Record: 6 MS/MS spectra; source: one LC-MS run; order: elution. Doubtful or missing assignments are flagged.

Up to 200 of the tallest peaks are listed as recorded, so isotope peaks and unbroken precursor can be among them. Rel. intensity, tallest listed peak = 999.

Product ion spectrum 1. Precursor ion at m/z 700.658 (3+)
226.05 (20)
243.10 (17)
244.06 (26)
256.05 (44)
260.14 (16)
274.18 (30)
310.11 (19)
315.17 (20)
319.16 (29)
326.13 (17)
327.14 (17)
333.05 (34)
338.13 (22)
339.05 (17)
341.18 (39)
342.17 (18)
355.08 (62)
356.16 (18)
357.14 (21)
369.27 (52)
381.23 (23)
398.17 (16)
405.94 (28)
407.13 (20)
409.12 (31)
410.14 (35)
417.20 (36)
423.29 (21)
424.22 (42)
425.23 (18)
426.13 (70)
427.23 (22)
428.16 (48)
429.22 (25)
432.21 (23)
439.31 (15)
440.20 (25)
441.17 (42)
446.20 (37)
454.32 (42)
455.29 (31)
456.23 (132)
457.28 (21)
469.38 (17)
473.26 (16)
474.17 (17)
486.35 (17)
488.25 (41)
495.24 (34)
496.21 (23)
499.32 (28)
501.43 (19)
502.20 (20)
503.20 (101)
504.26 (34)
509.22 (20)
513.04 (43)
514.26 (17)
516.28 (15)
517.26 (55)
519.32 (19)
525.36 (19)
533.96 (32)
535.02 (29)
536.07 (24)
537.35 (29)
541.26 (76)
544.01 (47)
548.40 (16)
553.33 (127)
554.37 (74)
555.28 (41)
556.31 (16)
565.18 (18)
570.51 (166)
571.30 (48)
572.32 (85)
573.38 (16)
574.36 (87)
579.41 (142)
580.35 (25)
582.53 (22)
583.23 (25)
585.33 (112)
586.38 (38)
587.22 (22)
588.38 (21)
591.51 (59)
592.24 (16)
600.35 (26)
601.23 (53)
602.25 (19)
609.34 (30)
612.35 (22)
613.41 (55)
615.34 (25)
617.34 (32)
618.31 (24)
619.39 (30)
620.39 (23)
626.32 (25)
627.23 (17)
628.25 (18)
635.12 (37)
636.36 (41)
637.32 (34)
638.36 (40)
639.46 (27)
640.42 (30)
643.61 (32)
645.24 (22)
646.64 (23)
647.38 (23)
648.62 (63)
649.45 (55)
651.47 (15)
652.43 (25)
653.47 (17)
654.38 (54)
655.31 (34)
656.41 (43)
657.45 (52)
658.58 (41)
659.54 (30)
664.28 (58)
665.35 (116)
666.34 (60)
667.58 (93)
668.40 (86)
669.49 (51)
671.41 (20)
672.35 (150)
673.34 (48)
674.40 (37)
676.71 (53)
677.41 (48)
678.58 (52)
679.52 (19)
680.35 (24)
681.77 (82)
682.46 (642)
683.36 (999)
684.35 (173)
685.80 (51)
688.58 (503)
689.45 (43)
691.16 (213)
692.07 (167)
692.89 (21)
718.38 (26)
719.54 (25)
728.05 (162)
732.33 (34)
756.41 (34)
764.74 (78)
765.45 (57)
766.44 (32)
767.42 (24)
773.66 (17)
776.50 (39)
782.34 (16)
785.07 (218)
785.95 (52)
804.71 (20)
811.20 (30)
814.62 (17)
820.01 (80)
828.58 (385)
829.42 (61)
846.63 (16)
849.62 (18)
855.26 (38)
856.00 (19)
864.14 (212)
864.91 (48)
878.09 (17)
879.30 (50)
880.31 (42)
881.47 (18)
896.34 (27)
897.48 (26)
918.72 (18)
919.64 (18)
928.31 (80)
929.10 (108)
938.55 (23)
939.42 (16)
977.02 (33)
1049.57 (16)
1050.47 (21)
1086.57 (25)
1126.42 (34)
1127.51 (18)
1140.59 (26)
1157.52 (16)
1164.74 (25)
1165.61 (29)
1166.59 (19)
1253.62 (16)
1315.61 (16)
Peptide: ENEASNASDDKGDNVVVHAK as its M+1 isotope (0.95)
PTMs: none; Molecular formula: C84H135N27O36; Monoisotopic mass: 2097.9563 Da
Peaks accounted for:
y4 454.32
y5 +V 553.33
y6 +V 652.43
y9 +GDN 938.55
y14++ 728.05
y15++ +N 785.07
y16++ +S 828.58
y18++ +EA 928.31
b2 +EN 244.06
b6 645.24
b13++ 667.58
y13-H2O++ 683.36
y17-H2O+++ 570.51
b11-H2O++ 572.32
a5 503.20
y13-H2O+++ or y13-NH3+++ 456.23
y17++ or b17-H2O++ 864.14
y9 isotope 939.42

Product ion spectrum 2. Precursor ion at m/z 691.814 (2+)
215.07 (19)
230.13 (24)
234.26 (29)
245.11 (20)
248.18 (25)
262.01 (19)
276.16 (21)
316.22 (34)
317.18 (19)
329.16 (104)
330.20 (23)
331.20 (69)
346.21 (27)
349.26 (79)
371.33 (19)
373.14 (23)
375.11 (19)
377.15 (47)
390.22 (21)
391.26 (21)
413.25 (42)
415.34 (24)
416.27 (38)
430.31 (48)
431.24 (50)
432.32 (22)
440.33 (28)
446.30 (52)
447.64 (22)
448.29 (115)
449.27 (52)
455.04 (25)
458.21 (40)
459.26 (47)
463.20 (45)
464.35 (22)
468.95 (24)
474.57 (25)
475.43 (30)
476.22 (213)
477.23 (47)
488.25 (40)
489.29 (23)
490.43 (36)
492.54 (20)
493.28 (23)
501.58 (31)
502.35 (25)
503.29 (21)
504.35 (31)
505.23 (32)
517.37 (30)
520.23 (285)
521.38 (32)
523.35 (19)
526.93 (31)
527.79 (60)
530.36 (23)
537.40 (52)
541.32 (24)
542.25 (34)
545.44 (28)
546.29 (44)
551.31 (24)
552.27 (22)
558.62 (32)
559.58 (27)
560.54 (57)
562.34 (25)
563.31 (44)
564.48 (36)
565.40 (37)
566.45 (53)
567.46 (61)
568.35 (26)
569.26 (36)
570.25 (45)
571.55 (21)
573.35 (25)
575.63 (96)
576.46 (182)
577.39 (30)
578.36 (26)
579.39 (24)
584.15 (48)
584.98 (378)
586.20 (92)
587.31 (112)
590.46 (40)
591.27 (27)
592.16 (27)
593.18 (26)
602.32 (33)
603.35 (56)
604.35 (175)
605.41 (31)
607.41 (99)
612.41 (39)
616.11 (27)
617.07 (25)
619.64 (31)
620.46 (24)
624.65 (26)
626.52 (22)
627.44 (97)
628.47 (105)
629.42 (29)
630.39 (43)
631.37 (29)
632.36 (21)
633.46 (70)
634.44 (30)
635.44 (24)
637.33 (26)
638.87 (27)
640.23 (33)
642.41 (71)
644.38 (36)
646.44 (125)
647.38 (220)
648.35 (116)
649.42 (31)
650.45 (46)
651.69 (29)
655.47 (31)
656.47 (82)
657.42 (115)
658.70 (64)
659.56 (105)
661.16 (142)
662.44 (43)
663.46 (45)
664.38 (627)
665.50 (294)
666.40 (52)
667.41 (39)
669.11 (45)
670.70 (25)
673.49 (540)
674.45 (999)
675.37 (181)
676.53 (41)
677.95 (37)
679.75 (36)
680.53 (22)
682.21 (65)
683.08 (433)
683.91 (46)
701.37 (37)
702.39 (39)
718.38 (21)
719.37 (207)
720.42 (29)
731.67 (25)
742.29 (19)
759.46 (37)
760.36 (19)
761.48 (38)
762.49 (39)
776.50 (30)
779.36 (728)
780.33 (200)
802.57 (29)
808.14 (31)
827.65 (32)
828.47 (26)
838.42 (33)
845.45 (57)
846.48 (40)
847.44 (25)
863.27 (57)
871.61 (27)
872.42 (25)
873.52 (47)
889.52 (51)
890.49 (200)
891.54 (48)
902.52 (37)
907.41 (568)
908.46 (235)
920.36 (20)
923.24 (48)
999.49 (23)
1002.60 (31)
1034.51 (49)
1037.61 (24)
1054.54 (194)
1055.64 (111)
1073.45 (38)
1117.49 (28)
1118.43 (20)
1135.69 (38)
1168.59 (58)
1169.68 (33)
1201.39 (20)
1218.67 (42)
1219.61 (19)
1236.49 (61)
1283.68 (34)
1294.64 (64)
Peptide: VDNFQN[Deamidated]GSGNTTK (0.99)
PTMs: deamidation on N6; Molecular formula: C56H87N17O24; Monoisotopic mass: 1381.6110 Da
Peaks accounted for:
y2 +TK 248.18
y3 +T 349.26
y4 +N 463.20
y5 +G 520.23
y6 +S 607.41
y7 +G 664.38
y8 +N[Deamidated] 779.36
y9 +Q 907.41
y10 +F 1054.54
y11 +N 1168.59
y11++ 584.98
b3 +VDN 329.16
b4 +F 476.22
b5 +Q 604.35
b6 +N[Deamidated] 719.37
b9 +GSG 920.36
b10 +N 1034.51
b12 +TT 1236.49
y7-NH3 647.38
y9-NH3 890.49
b4-H2O 458.21
b4-NH3 459.26
b5-NH3 587.31
b11-H2O 1117.49
a4 448.29
parent-H2O++ 683.08
b4 isotope 477.23
y5 isotope 521.38
b5 isotope 605.41
y7-NH3 isotope 648.35
y7 isotope 665.50
b6 isotope 720.42
y8 isotope 780.33
y9-NH3 isotope 891.54
y9 isotope 908.46
y10 isotope 1055.64
y11 isotope 1169.68

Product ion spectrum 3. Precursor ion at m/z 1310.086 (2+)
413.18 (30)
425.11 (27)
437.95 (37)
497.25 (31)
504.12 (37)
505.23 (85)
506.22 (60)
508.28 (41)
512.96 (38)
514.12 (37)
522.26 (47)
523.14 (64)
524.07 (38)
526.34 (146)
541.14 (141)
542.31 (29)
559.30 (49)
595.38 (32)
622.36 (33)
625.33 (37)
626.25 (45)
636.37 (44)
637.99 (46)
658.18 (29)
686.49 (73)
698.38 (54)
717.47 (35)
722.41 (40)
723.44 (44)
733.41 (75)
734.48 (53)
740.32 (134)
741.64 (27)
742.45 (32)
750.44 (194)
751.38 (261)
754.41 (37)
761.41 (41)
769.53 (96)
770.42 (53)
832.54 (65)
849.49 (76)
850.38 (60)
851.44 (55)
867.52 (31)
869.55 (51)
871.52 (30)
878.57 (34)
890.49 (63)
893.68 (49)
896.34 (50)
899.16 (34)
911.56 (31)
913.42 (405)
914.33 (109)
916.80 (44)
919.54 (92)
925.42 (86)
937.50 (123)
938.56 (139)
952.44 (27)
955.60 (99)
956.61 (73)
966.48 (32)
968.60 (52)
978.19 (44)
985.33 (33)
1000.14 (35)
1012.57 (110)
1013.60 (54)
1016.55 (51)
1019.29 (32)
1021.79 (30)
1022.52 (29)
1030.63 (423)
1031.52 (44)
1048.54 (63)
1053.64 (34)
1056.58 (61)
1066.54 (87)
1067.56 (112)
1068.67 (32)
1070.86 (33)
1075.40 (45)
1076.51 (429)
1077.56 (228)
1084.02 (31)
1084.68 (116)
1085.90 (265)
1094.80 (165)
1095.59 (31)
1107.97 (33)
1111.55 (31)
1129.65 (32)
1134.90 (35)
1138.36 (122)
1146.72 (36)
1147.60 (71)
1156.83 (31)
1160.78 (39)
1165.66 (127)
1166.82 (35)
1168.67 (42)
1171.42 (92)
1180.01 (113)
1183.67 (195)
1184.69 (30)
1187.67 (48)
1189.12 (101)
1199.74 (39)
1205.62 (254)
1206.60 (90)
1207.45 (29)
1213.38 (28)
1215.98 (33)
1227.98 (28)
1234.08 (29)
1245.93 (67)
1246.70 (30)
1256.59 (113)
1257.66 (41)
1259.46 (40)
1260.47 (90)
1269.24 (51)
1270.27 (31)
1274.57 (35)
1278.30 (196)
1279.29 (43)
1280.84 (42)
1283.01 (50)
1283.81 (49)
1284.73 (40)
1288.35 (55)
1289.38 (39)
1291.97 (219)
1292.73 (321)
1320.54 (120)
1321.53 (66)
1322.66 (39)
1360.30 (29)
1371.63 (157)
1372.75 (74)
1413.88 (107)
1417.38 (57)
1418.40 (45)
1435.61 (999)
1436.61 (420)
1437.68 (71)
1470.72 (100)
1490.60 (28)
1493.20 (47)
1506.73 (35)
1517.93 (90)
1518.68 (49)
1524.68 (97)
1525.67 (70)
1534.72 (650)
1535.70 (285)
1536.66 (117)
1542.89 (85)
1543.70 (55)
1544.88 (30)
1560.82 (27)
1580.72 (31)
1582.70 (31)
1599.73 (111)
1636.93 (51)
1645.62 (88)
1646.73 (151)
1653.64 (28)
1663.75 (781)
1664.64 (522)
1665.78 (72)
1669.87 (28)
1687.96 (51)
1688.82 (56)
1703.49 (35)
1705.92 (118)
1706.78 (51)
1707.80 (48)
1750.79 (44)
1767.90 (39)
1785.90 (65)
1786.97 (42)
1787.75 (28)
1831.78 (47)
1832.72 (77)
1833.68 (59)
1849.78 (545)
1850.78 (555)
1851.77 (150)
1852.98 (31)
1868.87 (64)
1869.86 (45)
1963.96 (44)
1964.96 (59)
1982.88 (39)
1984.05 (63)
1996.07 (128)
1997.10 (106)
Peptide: ELTSQPIWEVDDEYYNNEVM[Oxidation]K as its M+1 isotope (0.99)
PTMs: oxidation on M20; Molecular formula: C115H168N26O42S; Monoisotopic mass: 2617.1530 Da
Peaks accounted for:
y4 522.26
y5 +N 636.37
y6 +N 750.44
y7 +Y 913.42
y8 +Y 1076.51
y9 +E 1205.62
y10 +D 1320.54
y11 +D 1435.61
y12 +V 1534.72
y13 +E 1663.75
y14 +W 1849.78
y14++ 925.42
y16++ +PI 1030.63
y17++ +Q 1094.80
y18++ +S 1138.36
b5 559.30
b7 +PI 769.53
b8 +W 955.60
b9 +E 1084.68
b10 +V 1183.67
b13 +DDE 1542.89
b14 +Y 1705.92
b15 +Y 1868.87
b16 +N 1982.88
y4-NH3 505.23
y6-NH3 733.41
y13-NH3 1646.73
y14-H2O 1831.78
b4-H2O 413.18
b7-H2O 751.38
b8-H2O 937.50
b8-NH3 938.56
b9-H2O 1066.54
b9-NH3 1067.56
b10-H2O 1165.66
b13-H2O 1524.68
b16-H2O 1964.96
a9 1056.58
b7 isotope 770.42
y7 isotope 914.33
b8 isotope 956.61
b9-NH3 isotope 1068.67
y8 isotope 1077.56
b10-H2O isotope 1166.82
b10 isotope 1184.69
y9 isotope 1206.60
y10 isotope 1321.53
y11 isotope 1436.61
y12 isotope 1535.70
b13 isotope 1543.70
y13 isotope 1664.64
b14 isotope 1706.78
y14 isotope 1850.78
b15 isotope 1869.86

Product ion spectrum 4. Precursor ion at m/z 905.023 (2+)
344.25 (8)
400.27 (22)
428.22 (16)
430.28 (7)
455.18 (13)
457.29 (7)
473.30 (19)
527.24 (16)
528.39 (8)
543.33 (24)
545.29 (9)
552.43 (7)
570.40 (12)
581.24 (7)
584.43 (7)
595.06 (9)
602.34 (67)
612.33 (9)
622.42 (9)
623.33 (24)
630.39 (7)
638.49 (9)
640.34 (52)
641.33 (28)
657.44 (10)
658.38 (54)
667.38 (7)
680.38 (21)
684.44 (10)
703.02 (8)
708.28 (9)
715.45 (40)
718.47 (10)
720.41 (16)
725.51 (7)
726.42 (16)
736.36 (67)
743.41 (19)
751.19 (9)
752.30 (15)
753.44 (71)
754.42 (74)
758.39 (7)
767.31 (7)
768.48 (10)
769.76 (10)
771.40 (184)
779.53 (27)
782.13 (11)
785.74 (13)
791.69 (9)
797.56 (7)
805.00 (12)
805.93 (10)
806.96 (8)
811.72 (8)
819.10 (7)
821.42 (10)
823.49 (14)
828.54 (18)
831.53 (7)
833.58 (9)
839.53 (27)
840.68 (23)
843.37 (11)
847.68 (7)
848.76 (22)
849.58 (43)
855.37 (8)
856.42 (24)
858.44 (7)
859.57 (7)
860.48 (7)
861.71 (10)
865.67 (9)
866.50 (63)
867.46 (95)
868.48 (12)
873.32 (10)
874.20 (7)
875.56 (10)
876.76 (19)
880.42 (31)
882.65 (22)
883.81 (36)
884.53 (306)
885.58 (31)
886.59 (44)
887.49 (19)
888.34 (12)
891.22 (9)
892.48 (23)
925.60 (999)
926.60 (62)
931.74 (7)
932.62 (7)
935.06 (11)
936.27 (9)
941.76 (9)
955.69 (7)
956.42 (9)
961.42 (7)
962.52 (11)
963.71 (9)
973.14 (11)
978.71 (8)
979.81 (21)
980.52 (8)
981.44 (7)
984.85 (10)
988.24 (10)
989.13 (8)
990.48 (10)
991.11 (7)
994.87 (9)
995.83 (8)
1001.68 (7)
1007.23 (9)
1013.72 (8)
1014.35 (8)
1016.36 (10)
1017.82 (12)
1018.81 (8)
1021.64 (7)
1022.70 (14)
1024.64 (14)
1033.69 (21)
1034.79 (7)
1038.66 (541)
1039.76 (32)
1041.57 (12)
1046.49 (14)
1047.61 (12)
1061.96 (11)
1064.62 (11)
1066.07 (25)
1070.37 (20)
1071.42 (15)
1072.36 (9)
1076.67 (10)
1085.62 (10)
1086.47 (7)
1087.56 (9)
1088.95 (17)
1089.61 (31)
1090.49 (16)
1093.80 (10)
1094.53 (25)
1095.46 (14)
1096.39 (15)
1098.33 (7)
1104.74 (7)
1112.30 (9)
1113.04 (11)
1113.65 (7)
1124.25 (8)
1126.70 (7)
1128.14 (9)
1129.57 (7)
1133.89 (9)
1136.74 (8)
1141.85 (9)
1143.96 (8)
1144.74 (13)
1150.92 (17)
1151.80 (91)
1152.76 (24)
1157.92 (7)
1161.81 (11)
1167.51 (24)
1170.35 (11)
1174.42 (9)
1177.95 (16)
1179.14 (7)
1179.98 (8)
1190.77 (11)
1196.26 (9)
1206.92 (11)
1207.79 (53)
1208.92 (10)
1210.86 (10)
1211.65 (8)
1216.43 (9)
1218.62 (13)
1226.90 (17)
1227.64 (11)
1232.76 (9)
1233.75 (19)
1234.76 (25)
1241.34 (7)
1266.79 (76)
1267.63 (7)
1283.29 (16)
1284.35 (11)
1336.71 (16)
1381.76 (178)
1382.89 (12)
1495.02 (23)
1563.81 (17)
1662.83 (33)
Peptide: ISNIN[Deamidated]DILPLLEQVVK (0.99)
PTMs: deamidation on N5; Molecular formula: C82H141N19O26; Monoisotopic mass: 1808.0295 Da
Peaks accounted for:
y5 602.34
y6 +L 715.45
y8 +PL 925.60
y9 +L 1038.66
y10 +I 1151.80
y11 +D 1266.79
y12 +N[Deamidated] 1381.76
y13 +I 1495.02
b5 543.33
b6 +D 658.38
b7 +I 771.40
b8 +L 884.53
b10 +PL 1094.53
b11 +L 1207.79
b15 1662.83
y15-H2O++ 839.53
b6-H2O 640.34
b7-H2O 753.44
b7-NH3 754.42
b8-H2O 866.50
b8-NH3 867.46
a4 400.27
a8 856.42
b8-NH3 isotope 868.48
b8 isotope 885.58
y8 isotope 926.60
y9 isotope 1039.76
b10 isotope 1095.46
y10 isotope 1152.76
b11 isotope 1208.92
y11 isotope 1267.63
y12 isotope 1382.89

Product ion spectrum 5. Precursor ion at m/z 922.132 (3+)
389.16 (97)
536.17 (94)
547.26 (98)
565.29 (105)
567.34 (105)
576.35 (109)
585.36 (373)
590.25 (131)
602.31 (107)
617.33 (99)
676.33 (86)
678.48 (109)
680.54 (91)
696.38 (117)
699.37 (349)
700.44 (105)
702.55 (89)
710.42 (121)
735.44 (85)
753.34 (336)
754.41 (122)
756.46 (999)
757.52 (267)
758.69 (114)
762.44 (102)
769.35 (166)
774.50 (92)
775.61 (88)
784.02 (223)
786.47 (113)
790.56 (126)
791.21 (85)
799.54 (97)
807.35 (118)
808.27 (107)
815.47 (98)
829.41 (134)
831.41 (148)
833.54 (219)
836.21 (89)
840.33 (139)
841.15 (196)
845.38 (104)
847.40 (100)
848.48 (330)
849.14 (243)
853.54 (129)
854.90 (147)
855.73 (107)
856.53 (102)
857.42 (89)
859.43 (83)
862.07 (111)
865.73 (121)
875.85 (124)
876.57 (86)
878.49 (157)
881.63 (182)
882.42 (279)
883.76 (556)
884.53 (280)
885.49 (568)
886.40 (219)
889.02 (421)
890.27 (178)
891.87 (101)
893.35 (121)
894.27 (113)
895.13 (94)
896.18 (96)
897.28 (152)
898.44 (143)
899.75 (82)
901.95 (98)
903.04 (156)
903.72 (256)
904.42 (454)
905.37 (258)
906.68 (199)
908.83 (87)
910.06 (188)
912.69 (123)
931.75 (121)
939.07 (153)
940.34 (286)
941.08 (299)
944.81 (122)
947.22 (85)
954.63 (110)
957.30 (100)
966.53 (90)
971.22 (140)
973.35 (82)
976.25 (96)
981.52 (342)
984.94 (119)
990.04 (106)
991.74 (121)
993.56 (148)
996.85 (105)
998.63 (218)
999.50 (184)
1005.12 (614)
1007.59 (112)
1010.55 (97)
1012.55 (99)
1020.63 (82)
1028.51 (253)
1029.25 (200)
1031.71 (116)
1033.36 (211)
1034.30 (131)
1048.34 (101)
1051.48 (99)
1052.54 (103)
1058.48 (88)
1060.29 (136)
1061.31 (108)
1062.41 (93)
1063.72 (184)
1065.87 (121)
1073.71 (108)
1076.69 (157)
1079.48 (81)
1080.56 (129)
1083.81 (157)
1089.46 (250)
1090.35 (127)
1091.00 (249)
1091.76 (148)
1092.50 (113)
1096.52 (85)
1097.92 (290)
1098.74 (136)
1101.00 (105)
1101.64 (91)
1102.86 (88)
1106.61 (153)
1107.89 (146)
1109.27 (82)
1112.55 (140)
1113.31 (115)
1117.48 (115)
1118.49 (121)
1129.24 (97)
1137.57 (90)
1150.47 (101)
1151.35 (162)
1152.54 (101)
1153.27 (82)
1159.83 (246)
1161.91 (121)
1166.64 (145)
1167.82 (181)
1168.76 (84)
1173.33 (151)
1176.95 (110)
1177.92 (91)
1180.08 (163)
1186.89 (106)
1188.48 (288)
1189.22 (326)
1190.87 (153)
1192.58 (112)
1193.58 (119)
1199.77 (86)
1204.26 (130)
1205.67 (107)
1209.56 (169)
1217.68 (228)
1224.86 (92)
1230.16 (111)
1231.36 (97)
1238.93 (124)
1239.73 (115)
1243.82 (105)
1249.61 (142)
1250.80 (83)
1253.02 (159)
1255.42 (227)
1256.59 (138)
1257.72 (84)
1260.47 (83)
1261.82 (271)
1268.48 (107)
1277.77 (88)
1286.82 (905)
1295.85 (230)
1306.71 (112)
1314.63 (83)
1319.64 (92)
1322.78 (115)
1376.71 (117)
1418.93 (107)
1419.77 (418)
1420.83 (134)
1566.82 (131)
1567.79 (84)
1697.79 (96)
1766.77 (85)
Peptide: ILPYQQN[Deamidated]DFEGLFEALEGNPVTIR (0.45); ILPYQQ[Deamidated]NDFEGLFEALEGNPVTIR (0.20); ILPYQ[Deamidated]QNDFEGLFEALEGNPVTIR (0.20); another sequence or form (0.15)
Peaks accounted for (top candidate):
y3 +TIR 389.16
y5 +PV 585.36
y6 +N 699.37
y7 +G 756.46
y8 +E 885.49
y9 +L 998.63
b10 1249.61
b12 +GL 1419.77
b12++ 710.42
b13 +F 1566.82
b13++ 784.02
b14++ +E 848.48
b15 +A 1766.77
b15++ 883.76
b17++ +LE 1005.12
b23++ 1295.85
y5-H2O 567.34
y9-NH3 981.52
b23-H2O++ 1286.82
y6 isotope 700.44
y7 isotope 757.52
y8 isotope 886.40
b10 isotope 1250.80
b12 isotope 1420.83
b13 isotope 1567.79

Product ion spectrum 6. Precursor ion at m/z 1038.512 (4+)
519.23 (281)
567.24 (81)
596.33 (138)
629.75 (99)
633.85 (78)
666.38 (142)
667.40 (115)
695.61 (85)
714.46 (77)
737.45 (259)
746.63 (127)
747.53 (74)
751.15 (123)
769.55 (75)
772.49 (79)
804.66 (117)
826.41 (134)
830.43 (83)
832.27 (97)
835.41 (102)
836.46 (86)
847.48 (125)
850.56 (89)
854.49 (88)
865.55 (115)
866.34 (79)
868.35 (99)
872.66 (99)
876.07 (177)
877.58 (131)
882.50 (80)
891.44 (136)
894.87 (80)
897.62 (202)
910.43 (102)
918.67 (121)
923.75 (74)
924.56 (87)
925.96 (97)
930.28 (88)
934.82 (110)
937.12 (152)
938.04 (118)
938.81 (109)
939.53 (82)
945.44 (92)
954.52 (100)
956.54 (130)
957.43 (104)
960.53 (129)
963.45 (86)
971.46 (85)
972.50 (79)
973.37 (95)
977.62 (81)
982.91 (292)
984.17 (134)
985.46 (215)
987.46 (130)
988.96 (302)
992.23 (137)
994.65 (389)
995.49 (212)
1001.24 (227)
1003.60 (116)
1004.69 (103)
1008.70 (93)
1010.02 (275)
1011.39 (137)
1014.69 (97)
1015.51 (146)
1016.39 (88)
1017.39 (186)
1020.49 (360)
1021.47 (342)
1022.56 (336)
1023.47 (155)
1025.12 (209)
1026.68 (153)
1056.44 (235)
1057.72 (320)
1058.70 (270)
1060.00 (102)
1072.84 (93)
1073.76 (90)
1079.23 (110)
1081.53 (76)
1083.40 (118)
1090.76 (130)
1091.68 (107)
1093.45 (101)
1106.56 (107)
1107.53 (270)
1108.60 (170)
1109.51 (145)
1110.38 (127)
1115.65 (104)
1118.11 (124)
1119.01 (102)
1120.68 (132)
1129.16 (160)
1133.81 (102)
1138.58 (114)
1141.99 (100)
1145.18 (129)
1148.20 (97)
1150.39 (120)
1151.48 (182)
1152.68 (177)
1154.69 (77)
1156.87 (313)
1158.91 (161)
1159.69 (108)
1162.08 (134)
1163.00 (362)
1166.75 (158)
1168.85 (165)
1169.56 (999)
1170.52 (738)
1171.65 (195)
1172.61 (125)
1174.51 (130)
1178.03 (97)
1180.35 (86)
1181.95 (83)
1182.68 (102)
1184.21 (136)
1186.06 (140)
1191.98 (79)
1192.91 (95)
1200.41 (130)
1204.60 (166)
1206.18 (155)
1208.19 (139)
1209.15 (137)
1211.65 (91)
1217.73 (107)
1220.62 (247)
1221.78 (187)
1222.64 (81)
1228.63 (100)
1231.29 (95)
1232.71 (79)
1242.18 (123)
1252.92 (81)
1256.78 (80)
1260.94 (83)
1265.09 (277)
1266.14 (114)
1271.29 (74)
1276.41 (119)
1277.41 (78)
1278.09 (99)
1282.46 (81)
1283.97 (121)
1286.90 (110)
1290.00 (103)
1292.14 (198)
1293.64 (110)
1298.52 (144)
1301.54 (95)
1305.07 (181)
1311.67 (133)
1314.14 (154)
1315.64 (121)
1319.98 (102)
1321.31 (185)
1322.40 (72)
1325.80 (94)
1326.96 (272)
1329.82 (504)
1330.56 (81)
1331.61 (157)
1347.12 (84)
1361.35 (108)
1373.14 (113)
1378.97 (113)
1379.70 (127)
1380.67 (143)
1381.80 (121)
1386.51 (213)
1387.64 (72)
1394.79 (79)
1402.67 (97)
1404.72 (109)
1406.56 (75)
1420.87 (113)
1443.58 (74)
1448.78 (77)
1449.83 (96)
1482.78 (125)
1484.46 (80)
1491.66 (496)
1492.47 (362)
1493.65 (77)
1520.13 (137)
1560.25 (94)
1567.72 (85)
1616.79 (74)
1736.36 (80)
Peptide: YGEVM[Oxidation]PDTFIPLLENDSVFFELGNWILEQAFNETR as its M+1 isotope (0.80); YGEVM[Oxidation]PDTFIPLLEN[Deamidated]DSVFFELGNWILEQAFNETR (0.05)
Peaks accounted for (top candidate):
y4 519.23
y5 +F 666.38
y6 +A 737.45
y8 +EQ 994.65
y9 +L 1107.53
y10 +I 1220.62
y11 +W 1406.56
y17++ 1057.72
y20++ +DSV 1208.19
y21++ +N 1265.09
y22++ +E 1329.82
y25++ +PLL 1491.66
b5 596.33
b9 1056.44
b10 +I 1169.56
b12 +PL 1379.70
b23++ 1315.64
b10-H2O 1151.48
y8 isotope 995.49
y9 isotope 1108.60
b10 isotope 1170.52
y10 isotope 1221.78

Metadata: Sample conditions: medium: YCFA medium. Proteins were cut into peptides with trypsin. Fragmentation technique: CID. Fragment masses are of low resolution, good to about 0.5 m/z.